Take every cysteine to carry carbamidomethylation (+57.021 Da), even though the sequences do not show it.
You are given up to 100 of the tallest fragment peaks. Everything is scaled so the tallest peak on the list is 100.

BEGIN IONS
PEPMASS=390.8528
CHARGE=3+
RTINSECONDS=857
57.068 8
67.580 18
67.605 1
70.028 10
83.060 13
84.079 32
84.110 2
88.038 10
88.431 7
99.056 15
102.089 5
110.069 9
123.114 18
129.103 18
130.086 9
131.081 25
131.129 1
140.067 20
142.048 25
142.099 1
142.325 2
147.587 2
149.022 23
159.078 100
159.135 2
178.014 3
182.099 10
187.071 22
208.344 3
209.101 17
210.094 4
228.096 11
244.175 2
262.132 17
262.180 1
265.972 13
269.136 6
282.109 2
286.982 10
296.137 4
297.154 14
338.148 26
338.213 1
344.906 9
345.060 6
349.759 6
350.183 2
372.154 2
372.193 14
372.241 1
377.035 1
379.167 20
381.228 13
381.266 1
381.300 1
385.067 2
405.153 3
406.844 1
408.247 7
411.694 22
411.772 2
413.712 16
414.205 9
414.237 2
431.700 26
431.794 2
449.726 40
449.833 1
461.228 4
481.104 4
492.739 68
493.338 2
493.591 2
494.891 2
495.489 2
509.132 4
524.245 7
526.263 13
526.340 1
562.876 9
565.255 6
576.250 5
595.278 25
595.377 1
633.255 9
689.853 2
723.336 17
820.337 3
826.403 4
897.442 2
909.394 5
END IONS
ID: DASAHLDAGADK
Match probability: 95%
Also possible: n/a
Mods: none
Molecular formula: C47H75N15O20
Error: +4.5 ppm
Share of listed intensity explained: 36%
Source protein: glyceraldehyde-3-phosphate dehydrogenase (NAD(P)(+)) (phosphorylating) (gapA, I3R1S2)
Location: 120-131
Residues whose order the peaks leave open: D1-A2, H5-L6, A8-A10, D11-K12
Ion assignments:
159.078 a2
492.739 y10²⁺
84.079 Imm-K-NH3
595.278 b6
187.071 b2
129.103 y1-H2O
413.712 y8²⁺
372.193 y4-H2O
88.038 a1
110.069 Imm-H
130.086 y1-NH3
909.394 b10
461.228 y5
826.403 y8
897.442 y9

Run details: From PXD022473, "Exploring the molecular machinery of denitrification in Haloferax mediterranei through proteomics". The sample comes from Haloferax mediterranei ATCC 33500. The study characterises the membrane proteome of the haloarchaeon Haloferax mediterranei grown anaerobically with nitrate (denitrifying conditions). Membranes were solubilised with Triton X-100 into micelles, which were enriched for denitrification enzymes by two anion-exchange chromatography steps, and the crude extract and eluates were analysed by LC-MS/MS. Sample conditions: strain: R-4 (ATCC 33500); material: membrane fraction (detergent micelles); genotype: wild type; treatment: anaerobic with 50 mM nitrate (denitrifying); time: 6 days anaerobic incubation; medium: 20% salt water with 0.5% yeast extract; extract: Triton X-100 solubilised membrane proteins; method: reversed-phase peptide LC, positive ESI QTOF, Auto MS/MS. Digestion of the proteins employed trypsin. MS2 fragmentation method: CID.